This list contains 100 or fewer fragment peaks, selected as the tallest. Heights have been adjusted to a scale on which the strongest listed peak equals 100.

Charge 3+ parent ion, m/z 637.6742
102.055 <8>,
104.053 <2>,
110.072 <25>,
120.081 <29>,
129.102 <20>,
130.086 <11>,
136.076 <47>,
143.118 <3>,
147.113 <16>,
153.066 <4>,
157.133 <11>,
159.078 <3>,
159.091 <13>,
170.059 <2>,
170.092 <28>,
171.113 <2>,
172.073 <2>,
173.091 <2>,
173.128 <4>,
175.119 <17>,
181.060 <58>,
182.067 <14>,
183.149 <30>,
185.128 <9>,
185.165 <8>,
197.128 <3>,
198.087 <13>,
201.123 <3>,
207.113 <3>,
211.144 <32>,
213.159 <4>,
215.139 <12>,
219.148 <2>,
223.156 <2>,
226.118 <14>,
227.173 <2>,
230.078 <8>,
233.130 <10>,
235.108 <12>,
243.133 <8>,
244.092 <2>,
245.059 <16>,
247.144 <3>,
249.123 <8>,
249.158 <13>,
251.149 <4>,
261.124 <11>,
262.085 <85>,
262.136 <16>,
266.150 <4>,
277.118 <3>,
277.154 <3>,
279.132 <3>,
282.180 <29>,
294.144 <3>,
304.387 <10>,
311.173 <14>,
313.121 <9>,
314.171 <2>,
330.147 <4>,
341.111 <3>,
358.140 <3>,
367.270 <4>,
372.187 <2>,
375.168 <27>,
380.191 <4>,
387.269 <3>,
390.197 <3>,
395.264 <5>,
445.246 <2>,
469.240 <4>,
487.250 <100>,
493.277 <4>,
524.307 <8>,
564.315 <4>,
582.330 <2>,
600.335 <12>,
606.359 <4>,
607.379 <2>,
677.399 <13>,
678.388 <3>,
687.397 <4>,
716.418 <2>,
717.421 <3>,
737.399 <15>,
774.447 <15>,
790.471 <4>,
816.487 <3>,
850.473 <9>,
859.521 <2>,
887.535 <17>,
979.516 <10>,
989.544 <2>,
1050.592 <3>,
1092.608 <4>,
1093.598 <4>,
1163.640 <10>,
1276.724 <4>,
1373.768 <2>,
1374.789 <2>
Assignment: NM(ox)LYPLALELHIPQDK (near certain)
PTMs: oxidation on M2
Elemental formula: C87H139N21O25S
Calculated mass: 1909.9972 Da
Intensity explained: 66%
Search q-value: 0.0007
Precursor neutral mass: 1910.001 Da
Stretches of unproven order: N1-M2
Annotation:
487.25  y4
262.09  b2
136.08  immonium Y
211.14  PL internal
183.15  PL-CO internal
282.18  PLA internal
375.17  b3
110.07  immonium H
129.10  y1-H2O
245.06  b2-NH3
262.14  y2
147.11  y1
737.40  y6
311.17  b3-CH4SO
226.12  PQ internal
249.16  LY-CO internal
198.09  b2-CH4SO
600.34  y5
215.14  LE-CO internal
157.13  LA-CO internal
130.09  y1-NH3
261.12  M(ox)L internal
1163.64  y10
979.52  y8
233.13  M(ox)L-CO internal
850.47  y7
185.13  LA internal
102.06  immonium E
243.13  LE internal
524.31  PLALE internal
395.26  PLAL internal
380.19  ELH internal
1276.72  y11
493.28  LELH internal
687.40  y12^2+
251.15  LH internal
1092.61  y9
469.24  y4-H2O
277.15  LY internal
358.14  b3-NH3
678.39  y12-H2O^2+
390.20  y3
244.09  QD internal
372.19  y3-H2O
582.33  y10^2+
445.25  YPLA internal
314.17  ALE internal
1373.77  y12
104.05  immonium M
223.16  LH-CO internal

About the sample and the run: Derived from Prorocentrum donghaiense. Experimental condition: material: cells (field phytoplankton); setting: coastal sea, dinoflagellate bloom area; extract: tryptic peptides, high-pH reversed-phase fraction. The digest was prepared with trypsin. The instrument in this experiment was Q Exactive HF; ions were fragmented by HCD.